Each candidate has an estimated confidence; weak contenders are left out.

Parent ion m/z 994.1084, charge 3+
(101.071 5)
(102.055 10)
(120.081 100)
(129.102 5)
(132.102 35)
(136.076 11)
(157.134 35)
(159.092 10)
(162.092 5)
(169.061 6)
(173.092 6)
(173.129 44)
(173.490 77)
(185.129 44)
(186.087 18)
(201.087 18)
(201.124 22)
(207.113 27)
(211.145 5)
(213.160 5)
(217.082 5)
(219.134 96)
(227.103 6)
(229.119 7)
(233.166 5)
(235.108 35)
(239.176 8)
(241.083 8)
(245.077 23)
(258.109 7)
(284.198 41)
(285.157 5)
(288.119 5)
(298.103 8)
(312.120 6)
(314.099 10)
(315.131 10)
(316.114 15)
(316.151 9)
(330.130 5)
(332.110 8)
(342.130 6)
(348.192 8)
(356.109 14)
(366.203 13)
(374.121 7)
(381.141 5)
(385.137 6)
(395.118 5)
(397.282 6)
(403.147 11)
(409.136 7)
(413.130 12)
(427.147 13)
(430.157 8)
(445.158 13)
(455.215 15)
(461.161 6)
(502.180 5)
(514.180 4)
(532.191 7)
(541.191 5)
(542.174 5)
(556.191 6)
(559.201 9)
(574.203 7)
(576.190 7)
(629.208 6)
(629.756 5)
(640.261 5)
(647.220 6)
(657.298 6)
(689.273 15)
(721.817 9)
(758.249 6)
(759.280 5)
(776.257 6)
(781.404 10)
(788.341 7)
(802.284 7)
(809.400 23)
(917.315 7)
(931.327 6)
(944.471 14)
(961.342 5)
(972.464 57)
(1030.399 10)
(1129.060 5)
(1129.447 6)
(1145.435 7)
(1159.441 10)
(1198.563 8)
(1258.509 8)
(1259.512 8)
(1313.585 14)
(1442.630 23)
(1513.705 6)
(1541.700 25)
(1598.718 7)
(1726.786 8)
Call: ALVLDC(cam)HYPEDEVGQEDEAESDIFSI
Confidence in the match: confident
Mods: carbamidomethylation on C6 | Chemical formula: C128H190N30O50S | Calculated monoisotopic mass: 2979.2968 Da | Intensity explained: 69% | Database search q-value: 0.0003 | Organism: Homo sapiens | Precursor neutral mass: 2979.303 Da | Cleavage: one end was not made by the enzyme | Residues the ladder does not order: A1-L2, D5-H7, P9-E10, E16-I23
Peak annotations:
- 132.102: y1
- 219.134: y2
- 366.203: y3
- 185.129: b2
- 284.198: b3
- 397.282: b4
- 809.400: b7
- 972.464: b8
- 1198.563: b10
- 1313.585: b11
- 657.298: b11²⁺
- 1442.630: b12
- 721.817: b12²⁺
- 1541.700: b13
- 1598.718: b14
- 1726.786: b15
- 201.124: y2-H2O
- 348.192: y3-H2O
- 157.134: a2
- 781.404: a7
- 944.471: a8
- 1513.705: a13
- 173.092: int EA-CO
- 186.087: int GQ
- 201.087: int EA
- 207.113: int FS-CO
- 213.160: int LV
- 217.082: int ES
- 227.103: int PE
- 229.119: int LD
- 235.108: int FS
- 245.077: int ED
- 258.109: int QE
- 285.157: int VGQ
- 288.119: int AES
- 298.103: int DEA-H2O
- 312.120: int EAE-H2O
- 314.099: int ESD-H2O
- 315.131: int GQE
- 316.114: int DEA
- 316.151: int SDI
- 330.130: int EAE
- 332.110: int ESD
- 342.130: int PED
- 356.109: int EDE-H2O
- 374.121: int EDE
- 403.147: int AESD
- 430.157: int GQED
- 445.158: int EDEA
- 461.161: int C(cam)HY
- 502.180: int QEDE
- 576.190: int DC(cam)HY
- 101.071: Imm-Q
- 102.055: Imm-E
- 120.081: Imm-F
- 136.076: Imm-Y

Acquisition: Sample origin: Homo sapiens. Experimental condition: strain: SH-SY5Y; material: conditioned culture medium (secretome); genotype: wild type; medium: serum-free RPMI. The digestion used trypsin. Mass spectrometer Orbitrap Fusion, fragmentation HCD.